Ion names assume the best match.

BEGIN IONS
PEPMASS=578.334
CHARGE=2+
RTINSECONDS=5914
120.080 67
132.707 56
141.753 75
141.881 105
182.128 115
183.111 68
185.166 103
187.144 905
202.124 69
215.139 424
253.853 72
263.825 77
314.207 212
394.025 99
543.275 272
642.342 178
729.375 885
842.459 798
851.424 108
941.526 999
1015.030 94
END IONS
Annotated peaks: a2 187.144; b2 215.139; b3 314.207; y5 543.275; y6 642.342; y7 729.375; y8 842.459; y9 941.526
Peptide candidates:
#1 TIVLSVGEATR[Label:13C(6)15N(4)] (0.99)
Modifications: a heavy SILAC label on R11
Elemental formula: C43[13C]6H88N10[15N]4O17
Explained intensity: 81%
Cleavages seen: 5 of 10
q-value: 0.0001

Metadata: Digestion enzyme: trypsin. Fragmentation by HCD; spectra measured on Orbitrap Fusion.